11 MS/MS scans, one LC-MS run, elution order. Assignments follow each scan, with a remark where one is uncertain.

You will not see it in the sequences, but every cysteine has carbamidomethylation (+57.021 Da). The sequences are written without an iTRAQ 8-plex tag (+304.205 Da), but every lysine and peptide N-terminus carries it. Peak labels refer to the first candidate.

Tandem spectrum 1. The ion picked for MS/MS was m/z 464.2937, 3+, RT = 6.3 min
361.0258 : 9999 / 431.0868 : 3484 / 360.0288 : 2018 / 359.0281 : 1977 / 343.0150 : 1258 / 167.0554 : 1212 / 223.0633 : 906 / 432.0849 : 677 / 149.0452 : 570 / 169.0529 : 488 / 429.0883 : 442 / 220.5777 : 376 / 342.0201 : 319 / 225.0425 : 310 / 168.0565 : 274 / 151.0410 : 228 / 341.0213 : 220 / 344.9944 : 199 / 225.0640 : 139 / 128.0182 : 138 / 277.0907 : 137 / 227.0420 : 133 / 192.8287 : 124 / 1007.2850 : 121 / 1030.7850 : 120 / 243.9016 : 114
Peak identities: -
Interpretation: no confident match

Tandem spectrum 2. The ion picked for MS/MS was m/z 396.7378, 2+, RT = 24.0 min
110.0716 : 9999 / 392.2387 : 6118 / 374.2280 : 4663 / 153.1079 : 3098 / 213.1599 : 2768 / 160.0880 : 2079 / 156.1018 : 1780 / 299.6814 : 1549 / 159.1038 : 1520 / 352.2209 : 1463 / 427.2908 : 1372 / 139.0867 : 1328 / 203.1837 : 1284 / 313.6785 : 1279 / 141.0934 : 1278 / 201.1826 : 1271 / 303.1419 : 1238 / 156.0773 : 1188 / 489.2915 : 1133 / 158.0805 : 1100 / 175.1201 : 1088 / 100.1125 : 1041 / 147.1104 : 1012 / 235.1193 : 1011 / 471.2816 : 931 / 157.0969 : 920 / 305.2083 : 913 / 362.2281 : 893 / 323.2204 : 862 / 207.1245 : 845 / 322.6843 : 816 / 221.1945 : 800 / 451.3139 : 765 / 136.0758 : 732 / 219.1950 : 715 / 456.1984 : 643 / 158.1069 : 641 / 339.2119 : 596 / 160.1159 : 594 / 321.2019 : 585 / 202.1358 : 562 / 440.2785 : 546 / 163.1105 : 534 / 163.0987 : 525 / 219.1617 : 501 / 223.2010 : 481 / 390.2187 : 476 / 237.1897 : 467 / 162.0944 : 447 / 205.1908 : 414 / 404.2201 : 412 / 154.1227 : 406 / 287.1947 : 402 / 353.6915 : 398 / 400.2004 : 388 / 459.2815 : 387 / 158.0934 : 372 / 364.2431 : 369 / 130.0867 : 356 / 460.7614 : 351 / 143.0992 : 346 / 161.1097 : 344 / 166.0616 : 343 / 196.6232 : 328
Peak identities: -
Interpretation: unassigned

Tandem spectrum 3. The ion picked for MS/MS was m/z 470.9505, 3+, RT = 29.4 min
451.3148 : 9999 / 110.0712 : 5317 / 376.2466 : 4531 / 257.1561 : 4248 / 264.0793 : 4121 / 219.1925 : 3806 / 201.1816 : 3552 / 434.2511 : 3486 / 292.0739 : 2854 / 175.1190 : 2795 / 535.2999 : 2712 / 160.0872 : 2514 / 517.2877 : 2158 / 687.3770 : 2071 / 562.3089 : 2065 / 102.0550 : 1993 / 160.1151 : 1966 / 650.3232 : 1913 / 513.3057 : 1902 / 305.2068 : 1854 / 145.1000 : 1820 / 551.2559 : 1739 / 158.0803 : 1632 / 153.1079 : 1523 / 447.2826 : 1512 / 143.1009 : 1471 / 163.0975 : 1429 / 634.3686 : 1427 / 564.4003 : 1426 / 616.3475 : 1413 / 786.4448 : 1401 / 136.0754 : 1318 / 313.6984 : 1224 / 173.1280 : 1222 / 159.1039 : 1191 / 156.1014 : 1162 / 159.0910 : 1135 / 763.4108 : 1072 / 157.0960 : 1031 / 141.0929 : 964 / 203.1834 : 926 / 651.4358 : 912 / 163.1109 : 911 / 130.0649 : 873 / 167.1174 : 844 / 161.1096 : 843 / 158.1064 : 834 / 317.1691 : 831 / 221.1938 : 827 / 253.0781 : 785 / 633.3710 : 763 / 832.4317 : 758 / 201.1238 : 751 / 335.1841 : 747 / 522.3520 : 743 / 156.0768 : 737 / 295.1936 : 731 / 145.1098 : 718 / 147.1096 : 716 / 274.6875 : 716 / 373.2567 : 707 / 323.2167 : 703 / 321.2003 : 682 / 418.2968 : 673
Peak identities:
mz,ion
102.0550,imm. E
434.2511,b1
451.3148,y1
562.3089,b2
564.4003,y2
Interpretation: EQVADLK (uncertain, 40%)

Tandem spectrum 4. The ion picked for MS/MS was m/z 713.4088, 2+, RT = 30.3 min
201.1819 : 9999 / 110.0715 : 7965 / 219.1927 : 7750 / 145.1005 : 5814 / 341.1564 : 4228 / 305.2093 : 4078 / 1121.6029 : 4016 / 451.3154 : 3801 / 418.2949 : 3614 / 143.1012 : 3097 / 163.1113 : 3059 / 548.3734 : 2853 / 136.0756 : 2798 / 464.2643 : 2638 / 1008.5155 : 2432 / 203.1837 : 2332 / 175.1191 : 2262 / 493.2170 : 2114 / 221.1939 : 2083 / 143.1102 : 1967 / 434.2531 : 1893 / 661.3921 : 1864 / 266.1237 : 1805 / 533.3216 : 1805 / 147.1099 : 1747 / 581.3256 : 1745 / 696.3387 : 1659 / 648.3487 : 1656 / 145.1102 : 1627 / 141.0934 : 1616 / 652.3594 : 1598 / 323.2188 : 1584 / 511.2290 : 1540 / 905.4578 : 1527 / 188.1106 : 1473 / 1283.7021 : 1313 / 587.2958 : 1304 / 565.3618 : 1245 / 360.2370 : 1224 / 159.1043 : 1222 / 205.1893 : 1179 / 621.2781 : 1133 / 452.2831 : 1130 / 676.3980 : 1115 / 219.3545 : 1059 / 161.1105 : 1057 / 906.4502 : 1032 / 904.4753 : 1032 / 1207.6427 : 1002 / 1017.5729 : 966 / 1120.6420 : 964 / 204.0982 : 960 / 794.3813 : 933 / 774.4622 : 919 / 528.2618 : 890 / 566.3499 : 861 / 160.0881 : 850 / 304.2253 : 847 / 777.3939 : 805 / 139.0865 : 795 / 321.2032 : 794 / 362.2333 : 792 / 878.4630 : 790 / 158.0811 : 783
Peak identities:
mz,ion
451.3154,y1
452.2831,b1
548.3734,y2
581.3256,b2
652.3594,b3
774.4622,y4
878.4630,b5
Interpretation: FEAPEPK (favoured, 65%)

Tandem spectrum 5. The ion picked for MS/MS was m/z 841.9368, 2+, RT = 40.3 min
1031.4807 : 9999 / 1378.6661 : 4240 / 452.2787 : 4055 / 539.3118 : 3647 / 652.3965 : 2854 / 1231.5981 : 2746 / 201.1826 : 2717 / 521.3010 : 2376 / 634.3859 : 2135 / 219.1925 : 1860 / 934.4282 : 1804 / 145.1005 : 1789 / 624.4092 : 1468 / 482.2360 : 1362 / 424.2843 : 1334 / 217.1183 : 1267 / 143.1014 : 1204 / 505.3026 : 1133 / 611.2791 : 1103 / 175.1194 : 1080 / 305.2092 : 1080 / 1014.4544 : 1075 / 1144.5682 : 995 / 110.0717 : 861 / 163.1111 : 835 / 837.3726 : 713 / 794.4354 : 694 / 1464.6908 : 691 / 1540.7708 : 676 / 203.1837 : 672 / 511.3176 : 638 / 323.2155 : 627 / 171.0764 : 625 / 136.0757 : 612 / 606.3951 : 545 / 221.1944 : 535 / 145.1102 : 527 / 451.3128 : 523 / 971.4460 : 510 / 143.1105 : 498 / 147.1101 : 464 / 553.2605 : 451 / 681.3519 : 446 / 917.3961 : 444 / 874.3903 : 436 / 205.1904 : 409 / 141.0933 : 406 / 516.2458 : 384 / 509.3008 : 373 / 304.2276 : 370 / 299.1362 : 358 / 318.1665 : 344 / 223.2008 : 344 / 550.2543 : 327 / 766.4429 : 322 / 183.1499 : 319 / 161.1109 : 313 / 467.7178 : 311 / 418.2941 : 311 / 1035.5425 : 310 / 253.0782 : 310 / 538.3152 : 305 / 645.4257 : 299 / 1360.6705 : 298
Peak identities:
mz,ion
136.0757,imm. Y
175.1194,y1
424.2843,a1
452.2787,b1
467.7178,y8^2
482.2360,y4
511.3176,a2
516.2458,y9^2
521.3010,b2-18
539.3118,b2
550.2543,internal PPPEE
611.2791,y5
624.4092,a3
634.3859,b3-18
652.3965,b3
837.3726,y7
917.3961,y8-17
934.4282,y8
1014.4544,y9-17
1031.4807,y9
1144.5682,y10
1231.5981,y11
Interpretation: FSLPPPEESYGR (secure, 99%)
Molecular formula: C70[13C]7H115N18[15N]O23; Calculated mass: 1681.8618 Da

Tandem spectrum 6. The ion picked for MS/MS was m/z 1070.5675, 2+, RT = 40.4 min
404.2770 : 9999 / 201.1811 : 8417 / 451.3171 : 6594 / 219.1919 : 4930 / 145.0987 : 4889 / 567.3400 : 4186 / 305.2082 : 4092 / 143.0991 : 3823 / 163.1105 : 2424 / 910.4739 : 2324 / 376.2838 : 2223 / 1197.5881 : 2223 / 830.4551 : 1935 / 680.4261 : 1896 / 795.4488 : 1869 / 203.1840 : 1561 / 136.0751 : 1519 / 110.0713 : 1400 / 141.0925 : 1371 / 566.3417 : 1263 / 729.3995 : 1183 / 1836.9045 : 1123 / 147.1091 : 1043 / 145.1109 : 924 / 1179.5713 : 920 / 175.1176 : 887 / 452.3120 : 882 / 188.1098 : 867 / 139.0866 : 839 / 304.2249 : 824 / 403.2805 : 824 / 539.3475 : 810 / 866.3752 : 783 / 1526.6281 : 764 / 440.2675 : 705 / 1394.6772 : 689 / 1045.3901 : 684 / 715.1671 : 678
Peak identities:
mz,ion
136.0751,imm. Y
305.2082,intact tag
376.2838,a1
404.2770,b1
451.3171,y1
539.3475,a2
566.3417,y2
567.3400,b2
680.4261,b3
729.3995,y3
795.4488,b4
830.4551,y4
910.4739,b5
1179.5713,b8-18
1197.5881,b8
Interpretation: VYLDDGTEITYDK (secure, 99%)
Molecular formula: C82[13C]14H150N20[15N]2O32; Calculated mass: 2139.1197 Da

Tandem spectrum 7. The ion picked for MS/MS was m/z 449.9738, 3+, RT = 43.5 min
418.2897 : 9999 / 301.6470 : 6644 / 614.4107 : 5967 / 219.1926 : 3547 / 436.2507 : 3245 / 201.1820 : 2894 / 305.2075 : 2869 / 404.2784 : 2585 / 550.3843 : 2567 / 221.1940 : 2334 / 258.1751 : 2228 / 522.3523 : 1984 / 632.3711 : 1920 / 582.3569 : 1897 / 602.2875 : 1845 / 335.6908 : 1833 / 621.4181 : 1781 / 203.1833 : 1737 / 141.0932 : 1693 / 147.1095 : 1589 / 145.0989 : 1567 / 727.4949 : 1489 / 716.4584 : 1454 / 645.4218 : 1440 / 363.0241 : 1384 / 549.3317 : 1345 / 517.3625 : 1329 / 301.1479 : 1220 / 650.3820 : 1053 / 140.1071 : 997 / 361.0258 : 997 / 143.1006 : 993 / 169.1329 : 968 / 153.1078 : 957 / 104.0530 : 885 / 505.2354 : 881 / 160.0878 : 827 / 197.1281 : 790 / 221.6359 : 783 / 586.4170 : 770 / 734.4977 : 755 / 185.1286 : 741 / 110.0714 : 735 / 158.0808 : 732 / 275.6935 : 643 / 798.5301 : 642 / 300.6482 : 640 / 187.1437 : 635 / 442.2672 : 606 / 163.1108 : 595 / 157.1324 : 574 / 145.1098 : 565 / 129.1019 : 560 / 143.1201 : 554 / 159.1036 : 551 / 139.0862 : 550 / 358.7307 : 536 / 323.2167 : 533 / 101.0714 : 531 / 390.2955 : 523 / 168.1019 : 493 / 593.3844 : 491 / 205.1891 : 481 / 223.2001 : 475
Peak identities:
mz,ion
275.6935,y2^2
305.2075,intact tag
390.2955,a1
418.2897,b1
550.3843,y2
586.4170,a3
614.4107,b3
621.4181,y3
727.4949,b4
734.4977,y4
798.5301,b5
Interpretation: LPVLAVK (outside chance, 30%)

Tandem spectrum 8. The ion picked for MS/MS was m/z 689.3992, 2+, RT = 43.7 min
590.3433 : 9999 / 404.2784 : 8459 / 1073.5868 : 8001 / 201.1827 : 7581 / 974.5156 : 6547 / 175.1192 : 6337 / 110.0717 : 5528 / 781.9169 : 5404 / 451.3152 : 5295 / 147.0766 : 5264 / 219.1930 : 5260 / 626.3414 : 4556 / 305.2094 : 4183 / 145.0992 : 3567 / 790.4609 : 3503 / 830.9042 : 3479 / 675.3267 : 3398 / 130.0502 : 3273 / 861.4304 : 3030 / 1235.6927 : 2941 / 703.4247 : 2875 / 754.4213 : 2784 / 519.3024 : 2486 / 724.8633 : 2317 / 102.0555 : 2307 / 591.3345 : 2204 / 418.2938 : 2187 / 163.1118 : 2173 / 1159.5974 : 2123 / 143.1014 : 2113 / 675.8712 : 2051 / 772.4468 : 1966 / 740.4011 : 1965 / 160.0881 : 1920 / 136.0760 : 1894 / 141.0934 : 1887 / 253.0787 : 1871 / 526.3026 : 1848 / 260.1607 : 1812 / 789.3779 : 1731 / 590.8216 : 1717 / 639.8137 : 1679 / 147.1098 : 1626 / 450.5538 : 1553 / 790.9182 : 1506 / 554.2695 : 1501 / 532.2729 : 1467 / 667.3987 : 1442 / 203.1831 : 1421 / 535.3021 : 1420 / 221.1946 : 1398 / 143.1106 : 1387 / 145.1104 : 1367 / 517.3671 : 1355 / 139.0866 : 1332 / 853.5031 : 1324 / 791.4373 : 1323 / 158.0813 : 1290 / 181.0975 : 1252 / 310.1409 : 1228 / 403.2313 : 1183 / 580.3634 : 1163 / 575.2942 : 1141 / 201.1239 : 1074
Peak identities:
mz,ion
102.0555,imm. E
175.1192,y1
403.2313,y3
404.2784,b1
517.3671,b2
532.2729,y4
861.4304,y7
974.5156,y8
Interpretation: VLSLEEVER (favoured, 75%)

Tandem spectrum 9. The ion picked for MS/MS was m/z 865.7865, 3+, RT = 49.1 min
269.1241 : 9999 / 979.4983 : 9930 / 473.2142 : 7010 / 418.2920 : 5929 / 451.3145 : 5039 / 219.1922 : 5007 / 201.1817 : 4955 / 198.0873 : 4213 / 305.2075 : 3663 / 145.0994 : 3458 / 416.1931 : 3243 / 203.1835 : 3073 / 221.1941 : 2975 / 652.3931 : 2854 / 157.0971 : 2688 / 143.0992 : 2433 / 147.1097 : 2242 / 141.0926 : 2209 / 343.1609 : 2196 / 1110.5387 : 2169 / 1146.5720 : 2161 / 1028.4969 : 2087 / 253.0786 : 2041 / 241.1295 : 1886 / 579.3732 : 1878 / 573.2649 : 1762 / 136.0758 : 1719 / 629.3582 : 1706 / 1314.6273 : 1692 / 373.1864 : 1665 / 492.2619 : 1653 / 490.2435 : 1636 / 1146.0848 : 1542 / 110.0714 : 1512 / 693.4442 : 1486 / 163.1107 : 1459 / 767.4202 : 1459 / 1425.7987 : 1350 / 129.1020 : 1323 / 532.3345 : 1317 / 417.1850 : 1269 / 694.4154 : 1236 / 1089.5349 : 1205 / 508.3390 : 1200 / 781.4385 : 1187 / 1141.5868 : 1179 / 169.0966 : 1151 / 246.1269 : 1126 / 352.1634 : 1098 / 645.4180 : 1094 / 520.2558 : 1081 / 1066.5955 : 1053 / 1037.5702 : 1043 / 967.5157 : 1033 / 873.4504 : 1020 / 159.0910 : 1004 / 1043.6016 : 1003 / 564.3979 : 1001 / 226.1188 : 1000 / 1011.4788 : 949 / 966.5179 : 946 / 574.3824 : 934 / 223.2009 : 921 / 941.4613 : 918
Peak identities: -
Interpretation: unknown

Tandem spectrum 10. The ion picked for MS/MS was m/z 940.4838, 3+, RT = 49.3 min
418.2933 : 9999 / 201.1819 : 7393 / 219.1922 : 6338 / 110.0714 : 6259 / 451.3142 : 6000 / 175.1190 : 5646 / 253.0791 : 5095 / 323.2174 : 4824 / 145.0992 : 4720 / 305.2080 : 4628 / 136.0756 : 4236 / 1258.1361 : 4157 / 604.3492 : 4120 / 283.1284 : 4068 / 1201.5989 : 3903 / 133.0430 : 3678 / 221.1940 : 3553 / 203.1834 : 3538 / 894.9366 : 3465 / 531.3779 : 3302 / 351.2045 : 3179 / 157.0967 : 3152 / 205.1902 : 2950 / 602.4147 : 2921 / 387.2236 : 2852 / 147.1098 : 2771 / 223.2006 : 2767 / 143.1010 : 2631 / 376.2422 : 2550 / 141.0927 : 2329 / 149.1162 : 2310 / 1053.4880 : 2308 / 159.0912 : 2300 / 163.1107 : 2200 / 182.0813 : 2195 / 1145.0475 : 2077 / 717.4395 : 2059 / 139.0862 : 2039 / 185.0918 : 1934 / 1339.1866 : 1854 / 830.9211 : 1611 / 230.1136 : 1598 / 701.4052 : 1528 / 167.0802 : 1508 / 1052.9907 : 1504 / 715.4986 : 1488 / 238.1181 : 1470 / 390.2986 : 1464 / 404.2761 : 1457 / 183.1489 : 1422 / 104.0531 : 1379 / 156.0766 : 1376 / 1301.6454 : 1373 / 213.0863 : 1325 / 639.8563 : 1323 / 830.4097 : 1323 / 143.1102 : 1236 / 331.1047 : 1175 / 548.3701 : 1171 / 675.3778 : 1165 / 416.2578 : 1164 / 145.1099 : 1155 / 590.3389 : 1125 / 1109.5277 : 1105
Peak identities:
mz,ion
159.0912,imm. W
175.1190,y1
230.1136,internal TGA
351.2045,y5^2
390.2986,a1
416.2578,y3
418.2933,b1
531.3779,b2
602.4147,b3
701.4052,y5
715.4986,b4
830.4097,y16^2
894.9366,y17^2
1052.9907,y20^2
1053.4880,y20^2 M+1
1109.5277,y21^2
1145.0475,y22^2
1201.5989,y23^2
1258.1361,b22-17^2
Interpretation: LLAISNDESGTGAGGLWGDREQIR (probable, 90%)
Molecular formula: C113[13C]7H195N36[15N]O41; Calculated mass: 2818.4516 Da

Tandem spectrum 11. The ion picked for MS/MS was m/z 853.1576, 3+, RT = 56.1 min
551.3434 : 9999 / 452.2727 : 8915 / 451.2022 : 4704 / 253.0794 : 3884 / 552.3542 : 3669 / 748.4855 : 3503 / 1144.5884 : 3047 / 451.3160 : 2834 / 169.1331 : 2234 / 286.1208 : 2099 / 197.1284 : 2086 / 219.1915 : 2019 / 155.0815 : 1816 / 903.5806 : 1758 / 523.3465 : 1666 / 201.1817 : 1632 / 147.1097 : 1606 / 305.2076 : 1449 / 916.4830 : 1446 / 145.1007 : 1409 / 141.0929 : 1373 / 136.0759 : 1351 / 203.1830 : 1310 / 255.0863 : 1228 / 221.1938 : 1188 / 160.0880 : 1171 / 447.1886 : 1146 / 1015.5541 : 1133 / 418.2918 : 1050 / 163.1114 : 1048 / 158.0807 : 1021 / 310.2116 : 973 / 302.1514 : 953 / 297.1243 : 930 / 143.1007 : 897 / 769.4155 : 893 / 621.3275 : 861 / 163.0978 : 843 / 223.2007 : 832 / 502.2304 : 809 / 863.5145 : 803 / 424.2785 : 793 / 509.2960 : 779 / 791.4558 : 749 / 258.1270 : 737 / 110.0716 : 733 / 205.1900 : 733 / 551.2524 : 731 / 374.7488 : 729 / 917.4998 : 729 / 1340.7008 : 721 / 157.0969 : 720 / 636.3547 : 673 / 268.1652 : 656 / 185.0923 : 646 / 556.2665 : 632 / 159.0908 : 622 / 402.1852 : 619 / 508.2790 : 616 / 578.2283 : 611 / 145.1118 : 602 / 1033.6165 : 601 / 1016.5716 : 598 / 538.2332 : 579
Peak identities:
mz,ion
136.0759,imm. Y
310.2116,internal PVI
374.7488,y4^2
424.2785,a1
451.3160,y1
452.2727,b1
509.2960,b2
748.4855,y4
769.4155,b4
863.5145,y5
916.4830,b5
1015.5541,b6
1016.5716,y16-17^2
1033.6165,y7
1144.5884,b7
1340.7008,b9
Interpretation: FGPYFVEPVIAGLDPVTK (secure, 99%)
Molecular formula: C109[13C]14H189N25[15N]2O31; Calculated mass: 2556.4453 Da

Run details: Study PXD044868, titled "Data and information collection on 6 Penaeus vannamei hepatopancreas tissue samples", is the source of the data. This sample is of Penaeus vannamei origin. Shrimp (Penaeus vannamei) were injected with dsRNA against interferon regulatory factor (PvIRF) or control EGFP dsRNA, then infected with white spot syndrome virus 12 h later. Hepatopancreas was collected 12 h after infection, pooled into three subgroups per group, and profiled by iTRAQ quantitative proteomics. Sample details: material: hepatopancreas; treatment: white spot syndrome virus infection; time: 12 h post infection. Proteins were proteolysed with trypsin. For these measurements the instrument was Q Exactive HF.